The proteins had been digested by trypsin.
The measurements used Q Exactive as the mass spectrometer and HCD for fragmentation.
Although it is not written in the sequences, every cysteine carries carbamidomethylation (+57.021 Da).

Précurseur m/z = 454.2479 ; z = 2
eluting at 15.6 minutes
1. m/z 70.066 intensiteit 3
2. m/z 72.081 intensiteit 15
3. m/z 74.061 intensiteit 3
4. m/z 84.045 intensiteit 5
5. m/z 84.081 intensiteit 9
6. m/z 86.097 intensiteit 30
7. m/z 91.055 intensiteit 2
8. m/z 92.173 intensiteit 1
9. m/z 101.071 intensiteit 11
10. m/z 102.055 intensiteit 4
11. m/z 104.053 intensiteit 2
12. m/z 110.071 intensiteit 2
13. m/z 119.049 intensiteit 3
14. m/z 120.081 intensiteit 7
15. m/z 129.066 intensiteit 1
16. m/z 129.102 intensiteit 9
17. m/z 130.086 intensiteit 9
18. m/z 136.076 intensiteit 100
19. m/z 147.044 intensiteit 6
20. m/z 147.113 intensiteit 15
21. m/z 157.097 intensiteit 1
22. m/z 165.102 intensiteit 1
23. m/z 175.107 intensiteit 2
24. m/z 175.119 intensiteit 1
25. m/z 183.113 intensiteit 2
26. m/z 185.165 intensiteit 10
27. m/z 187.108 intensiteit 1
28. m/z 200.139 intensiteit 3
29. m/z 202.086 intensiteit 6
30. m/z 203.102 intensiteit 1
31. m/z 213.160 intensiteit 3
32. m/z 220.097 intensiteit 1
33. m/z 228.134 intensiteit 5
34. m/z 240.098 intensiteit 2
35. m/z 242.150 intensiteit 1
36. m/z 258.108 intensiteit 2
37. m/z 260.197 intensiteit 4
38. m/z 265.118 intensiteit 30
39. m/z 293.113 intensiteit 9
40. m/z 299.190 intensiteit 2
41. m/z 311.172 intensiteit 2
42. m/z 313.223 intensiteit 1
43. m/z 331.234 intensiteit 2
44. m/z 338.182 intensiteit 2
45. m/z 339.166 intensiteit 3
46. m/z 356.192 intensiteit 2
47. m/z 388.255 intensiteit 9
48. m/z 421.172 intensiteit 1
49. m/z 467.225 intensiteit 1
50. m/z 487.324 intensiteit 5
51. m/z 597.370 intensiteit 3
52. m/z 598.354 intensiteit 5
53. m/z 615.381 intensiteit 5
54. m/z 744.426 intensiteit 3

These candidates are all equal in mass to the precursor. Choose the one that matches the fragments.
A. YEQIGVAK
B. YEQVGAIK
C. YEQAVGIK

B
Looking at matched b and y ions, we get 6 for A, 9 for B and 7 for C.

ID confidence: secure, 99%
Ions assigned:
- 72.081: immonium V
- 84.045: immonium E-18
- 84.081: immonium K-17
- 86.097: immonium L/I
- 101.071: immonium Q
- 102.055: immonium E
- 129.066: GA internal
- 129.102: y1-18
- 130.086: y1-17
- 136.076: immonium Y
- 147.113: y1
- 157.097: VG internal
- 200.139: QV-28 internal
- 228.134: QV internal
- 240.098: EQ-18 internal
- 242.150: GAI internal
- 258.108: EQ internal
- 260.197: y2
- 265.118: a2
- 293.113: b2
- 313.223: y3-18
- 331.234: y3
- 356.192: QVGA internal
- 388.255: y4
- 421.172: b3
- 487.324: y5
- 598.354: y6-17
- 615.381: y6
- 744.426: y7